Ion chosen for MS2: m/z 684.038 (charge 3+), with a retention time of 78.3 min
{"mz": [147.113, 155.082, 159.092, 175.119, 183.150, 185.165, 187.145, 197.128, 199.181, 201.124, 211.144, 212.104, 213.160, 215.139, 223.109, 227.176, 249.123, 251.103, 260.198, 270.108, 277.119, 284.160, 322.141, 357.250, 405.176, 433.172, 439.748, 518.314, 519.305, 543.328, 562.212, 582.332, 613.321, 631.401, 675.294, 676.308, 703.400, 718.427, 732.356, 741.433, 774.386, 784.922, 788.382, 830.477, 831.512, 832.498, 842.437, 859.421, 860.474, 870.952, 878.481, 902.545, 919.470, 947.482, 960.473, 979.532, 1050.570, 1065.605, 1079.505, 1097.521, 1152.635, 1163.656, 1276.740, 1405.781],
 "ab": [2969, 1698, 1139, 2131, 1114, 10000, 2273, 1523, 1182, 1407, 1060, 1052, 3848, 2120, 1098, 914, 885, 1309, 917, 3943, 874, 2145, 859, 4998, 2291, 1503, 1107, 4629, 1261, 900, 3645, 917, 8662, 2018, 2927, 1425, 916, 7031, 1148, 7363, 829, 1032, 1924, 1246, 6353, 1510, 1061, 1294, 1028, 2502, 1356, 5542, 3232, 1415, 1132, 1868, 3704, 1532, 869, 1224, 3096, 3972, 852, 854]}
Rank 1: VLPGDYEILATHPTWPLK (confidence 99%)
Chemical formula: C98H148N22O26; Calculated mass: 2049.0935 Da; Protein: Uncharacterized protein (LOC515570, F1MF76); Protein positions: 176-193; Organism: Bos taurus; Order taken from the database: V1-L2, P13-T14
Explained peaks:
mz,ion
147.113,y(1)+
159.092,Imm-W
185.165,a(2)+
213.160,b(2)+
260.198,y(2)+
270.108,int(PGD)
357.250,y(3)+
433.172,int(PGDY)
439.748,y(7)++
543.328,y(4)+
562.212,int(PGDYE)
582.332,y(10)++
613.321,y(16)+++
675.294,int(PGDYEI)
703.400,y(12)++
741.433,y(6)+
784.922,y(13)++
842.437,y(14)++
860.474,y(7)-H2O+
870.952,y(15)++
878.481,y(7)+
919.470,y(16)++
979.532,y(8)+
1050.570,y(9)+
1163.656,y(10)+
1276.740,y(11)+
1405.781,y(12)+
Probable second peptide in the scan: LTSYALSIPFVR, charge 2, m/z 683.89; its peaks: y(1)+ 175.119, b(2)+ 215.139, y(6)+ 718.427, y(7)+ 831.512, y(8)+ 902.545, y(9)+ 1065.605, y(10)+ 1152.635

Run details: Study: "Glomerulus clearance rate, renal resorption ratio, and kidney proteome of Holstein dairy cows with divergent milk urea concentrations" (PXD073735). Sample organism: Bos taurus. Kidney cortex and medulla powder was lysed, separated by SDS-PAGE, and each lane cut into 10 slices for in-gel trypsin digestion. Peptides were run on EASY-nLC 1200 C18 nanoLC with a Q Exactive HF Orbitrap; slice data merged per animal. The sample: strain: German Holstein; material: kidney cortex and medulla; medium: total mixed ration, 15% crude protein. enzyme=trypsin. Instrument for these spectra: Q Exactive HF.